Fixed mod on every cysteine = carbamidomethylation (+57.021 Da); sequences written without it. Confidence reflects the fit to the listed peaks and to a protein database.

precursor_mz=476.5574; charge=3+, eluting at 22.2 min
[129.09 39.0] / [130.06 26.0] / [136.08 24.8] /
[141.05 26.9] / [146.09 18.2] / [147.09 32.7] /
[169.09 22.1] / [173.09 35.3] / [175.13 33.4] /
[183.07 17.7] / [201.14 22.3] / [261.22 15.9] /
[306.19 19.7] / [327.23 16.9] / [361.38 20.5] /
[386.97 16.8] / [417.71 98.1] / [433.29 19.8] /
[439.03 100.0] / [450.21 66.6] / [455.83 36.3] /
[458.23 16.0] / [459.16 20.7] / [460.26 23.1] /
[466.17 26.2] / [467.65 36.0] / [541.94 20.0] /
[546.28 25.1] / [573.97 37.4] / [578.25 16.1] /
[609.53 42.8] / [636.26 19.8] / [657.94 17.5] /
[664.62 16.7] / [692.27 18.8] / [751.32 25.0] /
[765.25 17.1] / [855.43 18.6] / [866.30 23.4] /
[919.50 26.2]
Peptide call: EDCIHQVELER [98%]
PTMs: only the fixed ones
Calculated mass: 1426.6511 Da
Precursor error: -0.5 ppm
Matched intensity: 11%
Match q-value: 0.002
Protein match: Centrosomal protein of 120 kDa (CEP120, Q8N960)
Position in protein: 760-770
Protein's organism: Homo sapiens
Residues the ladder does not order: E1-I4, H5-V7, E8-E10
Ion assignments:
| m/z | ion |
|---|---|
| 455.83 | y7++ |
| 175.13 | y1 |
| 546.28 | y4 |
| 765.25 | b6-H2O |
| 386.97 | b3-H2O or y6++ |

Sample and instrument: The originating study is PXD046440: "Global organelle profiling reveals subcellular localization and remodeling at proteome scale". Species listed for the study: Homo sapiens and Human coronavirus OC43. Conditions of this sample: strain: HEK293; material: cells. The peptides result from digestion with trypsin. How were the spectra acquired? On Orbitrap Fusion Lumos, using HCD. The fragment scans are low resolution (about ±0.5 m/z).